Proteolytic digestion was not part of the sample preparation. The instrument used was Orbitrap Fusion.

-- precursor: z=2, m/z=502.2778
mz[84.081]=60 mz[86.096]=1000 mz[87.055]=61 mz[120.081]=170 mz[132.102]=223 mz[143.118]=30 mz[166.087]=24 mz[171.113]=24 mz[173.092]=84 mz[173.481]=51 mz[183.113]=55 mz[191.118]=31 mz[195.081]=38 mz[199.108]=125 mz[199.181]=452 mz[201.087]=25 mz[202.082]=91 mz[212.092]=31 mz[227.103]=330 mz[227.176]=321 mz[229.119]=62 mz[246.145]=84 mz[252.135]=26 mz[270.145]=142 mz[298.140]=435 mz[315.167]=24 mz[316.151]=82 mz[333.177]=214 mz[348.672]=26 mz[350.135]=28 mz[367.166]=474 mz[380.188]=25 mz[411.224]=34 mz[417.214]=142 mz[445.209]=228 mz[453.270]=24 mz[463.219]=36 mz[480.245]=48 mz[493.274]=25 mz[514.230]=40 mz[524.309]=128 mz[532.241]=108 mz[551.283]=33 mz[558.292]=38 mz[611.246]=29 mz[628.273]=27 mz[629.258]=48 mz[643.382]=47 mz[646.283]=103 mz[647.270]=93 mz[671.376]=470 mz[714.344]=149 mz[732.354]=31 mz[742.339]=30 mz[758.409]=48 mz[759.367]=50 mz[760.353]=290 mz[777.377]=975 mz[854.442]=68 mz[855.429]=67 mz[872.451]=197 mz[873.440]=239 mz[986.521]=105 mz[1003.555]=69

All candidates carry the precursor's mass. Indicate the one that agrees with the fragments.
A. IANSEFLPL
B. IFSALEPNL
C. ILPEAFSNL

C

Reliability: firm, 99%
Ions assigned:
  86.096 imm. L/I
  777.377 y7
  671.376 b6
  199.181 a2
  298.140 int. PEA
  227.103 int. PE
  227.176 b2
  760.353 y7-NH3
  873.440 y8-NH3
  445.209 int. PEAF
  132.102 y1
  333.177 y3
  872.451 b8
  120.081 imm. F
  524.309 b5
  199.108 int. PE-CO
  532.241 int. PEAFS
  646.283 int. PEAFSN
  202.082 int. SN
  246.145 y2
  173.092 int. EA-CO
  316.151 y3-NH3
  854.442 b8-H2O
  855.429 b8-NH3
  229.119 y2-NH3
  87.055 imm. N
  759.367 y7-H2O
  480.245 y4
  758.409 b7
  643.382 a6
  463.219 y4-NH3
  411.224 int. LPEA
  551.283 y5
  201.087 int. EA
  493.274 p-H2O^2
  315.167 y3-H2O
  453.270 b4